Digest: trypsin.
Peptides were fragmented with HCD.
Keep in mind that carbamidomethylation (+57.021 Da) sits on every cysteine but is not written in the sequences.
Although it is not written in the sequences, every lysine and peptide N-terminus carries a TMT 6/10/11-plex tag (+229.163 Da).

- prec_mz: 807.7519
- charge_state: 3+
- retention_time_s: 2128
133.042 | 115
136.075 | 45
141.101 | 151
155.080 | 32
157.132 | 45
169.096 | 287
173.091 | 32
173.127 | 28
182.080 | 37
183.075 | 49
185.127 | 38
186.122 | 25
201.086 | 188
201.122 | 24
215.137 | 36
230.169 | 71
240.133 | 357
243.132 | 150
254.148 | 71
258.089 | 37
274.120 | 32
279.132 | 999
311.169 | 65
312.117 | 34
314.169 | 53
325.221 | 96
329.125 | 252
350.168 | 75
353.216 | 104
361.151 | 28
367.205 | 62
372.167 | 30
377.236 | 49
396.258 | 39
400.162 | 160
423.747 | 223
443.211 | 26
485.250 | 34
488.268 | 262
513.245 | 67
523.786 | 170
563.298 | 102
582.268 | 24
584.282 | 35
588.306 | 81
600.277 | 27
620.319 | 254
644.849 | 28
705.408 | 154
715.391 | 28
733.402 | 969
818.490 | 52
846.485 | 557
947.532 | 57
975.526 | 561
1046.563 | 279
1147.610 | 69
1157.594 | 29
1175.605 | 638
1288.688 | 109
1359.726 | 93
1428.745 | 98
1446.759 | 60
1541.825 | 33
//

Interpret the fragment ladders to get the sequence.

From precursor m/z 807.7519 and charge 3+, the neutral mass comes to 2420.234 Da.

The y ladder begins at 19.018 (water plus a proton) and is read from the C-terminus:
y1 182.080: +163.062 = Y
y2 279.132: +97.052 = P
y3 350.168: +71.036 = A
Step from the last y ion to MH+: 2071.07 = a stretch of undetermined residues

Take a proton (1.007) as the start and read the b series from the N-terminus:
b1 377.236: +376.229 = F with the terminal +229.16
b 563.298: +186.062 = possibly W, or A + D, or E + G (order not shown)
b 620.319: +57.021 = G
b 733.402: +113.083 = L/I
b 846.485: +113.083 = L/I
b 975.526: +129.041 = E
b 1046.563: +71.037 = A
b 1175.605: +129.042 = E
b 1288.688: +113.083 = L/I
b 1359.726: +71.038 = A
b 1446.759: +87.033 = S

Across the two ladders, b 1446.759 to the complement of y 350.168: 625.32 = a stretch of undetermined residues

Combined: F(186.062 Da)GLLEAELAS(625.32 Da)APY. These steps give only the mass of each gap. Leu and Ile weigh the same, so both are written L.

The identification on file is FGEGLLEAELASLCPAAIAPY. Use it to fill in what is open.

186.062 Da is GE, whose residues add up to 186.064.
625.32 Da is LC[Carbamidomethyl]PAAI, whose residues add up to 625.326.
Whole peptide: calculated 2420.250 Da, measured 2420.234.

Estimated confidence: confident
Fragment annotation:
| m/z | ion |
|---|---|
| 279.132 | y2 |
| 733.402 | b5 |
| 1175.605 | b9 |
| 975.526 | b7 |
| 846.485 | b6 |
| 240.133 | int(PAA) |
| 169.096 | int(PA) |
| 1046.563 | b8 |
| 620.319 | b4 |
| 329.125 | int(CPA) |
| 201.086 | int(EA) |
| 400.162 | int(CPAA) |
| 705.408 | a5 |
| 141.101 | int(PA-CO) |
| 243.132 | int(LE) |
| 133.042 | C(cam) immonium |
| 1288.688 | b10 |
| 353.216 | int(PAAI) |
| 563.298 | b3 |
| 1428.745 | b12-H2O |
| 1359.726 | b11 |
| 350.168 | y3 |
| 230.169 | tag ion |
| 1147.610 | a9 |
| 1446.759 | b12 |
| 947.532 | a7 |
| 314.169 | int(LEA) |
| 818.490 | a6 |
| 377.236 | b1 |
| 183.075 | int(EA-H2O) |
| 136.075 | Y immonium |
| 157.132 | int(LA-CO) |
| 185.127 | int(LA) |
| 258.089 | int(CP) |
| 182.080 | y1 |
| 215.137 | int(LE-CO) |
| 1541.825 | b13-H2O |
| 274.120 | int(LC) |
| 173.091 | int(EA-CO) |
| 1157.594 | b9-H2O |
| 715.391 | b5-H2O |
| 361.151 | int(SLC) |
| 173.127 | int(SL-CO) |
| 443.211 | int(LEAE) |
| 201.122 | int(SL) |